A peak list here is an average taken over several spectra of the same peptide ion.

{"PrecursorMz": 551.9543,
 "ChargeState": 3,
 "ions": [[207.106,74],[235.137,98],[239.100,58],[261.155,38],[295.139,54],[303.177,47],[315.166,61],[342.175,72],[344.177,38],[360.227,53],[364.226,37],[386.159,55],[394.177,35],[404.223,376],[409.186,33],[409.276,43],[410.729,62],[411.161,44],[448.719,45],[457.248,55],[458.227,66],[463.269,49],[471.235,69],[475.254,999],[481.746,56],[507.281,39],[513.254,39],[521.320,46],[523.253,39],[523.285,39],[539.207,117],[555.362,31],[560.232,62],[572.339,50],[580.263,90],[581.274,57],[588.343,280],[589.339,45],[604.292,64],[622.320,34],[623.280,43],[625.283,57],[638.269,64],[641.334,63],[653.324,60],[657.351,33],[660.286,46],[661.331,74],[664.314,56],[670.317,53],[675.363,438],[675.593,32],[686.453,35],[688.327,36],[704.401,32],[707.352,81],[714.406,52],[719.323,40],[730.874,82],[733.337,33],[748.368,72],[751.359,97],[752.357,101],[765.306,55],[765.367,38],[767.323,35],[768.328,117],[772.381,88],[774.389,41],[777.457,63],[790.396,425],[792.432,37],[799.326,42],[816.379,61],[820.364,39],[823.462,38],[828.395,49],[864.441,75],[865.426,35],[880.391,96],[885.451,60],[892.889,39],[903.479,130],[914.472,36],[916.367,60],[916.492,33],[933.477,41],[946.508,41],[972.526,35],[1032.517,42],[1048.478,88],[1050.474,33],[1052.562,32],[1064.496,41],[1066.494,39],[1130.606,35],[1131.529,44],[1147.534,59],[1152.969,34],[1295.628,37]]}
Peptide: VLFFDELDSIATQR
Probability correct: 99%
Modifications: none; Molecular formula: C75H116N18O24; Monoisotopic mass: 1652.8410 Da; Backbone bonds with an ion: 10 of 13; Order not shown by the fragments: V1-F3, Q13-R14
Ion assignments: 261.16 (internal LF), 295.14 (internal FF), 303.18 (y2), 360.23 (b3), 404.22 (y3), 457.25 (y4-H2O), 458.23 (y4-NH3), 475.25 (y4), 507.28 (b4), 523.25 (internal LFFD), 539.21 (internal FFDE), 588.34 (y5), 589.34 (y5 isotope), 604.29 (b5-H2O), 622.32 (b5), 657.35 (y6-H2O), 675.36 (y6), 733.34 (b6-H2O), 751.36 (b6), 772.38 (y7-H2O), 790.40 (y7), 864.44 (b7), 885.45 (y8-H2O), 903.48 (y8), 1032.52 (y9), 1048.48 (b9-H2O), 1066.49 (b9), 1147.53 (y10)

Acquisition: The biological material was derived from Zea mays. The fragmentation method was CID.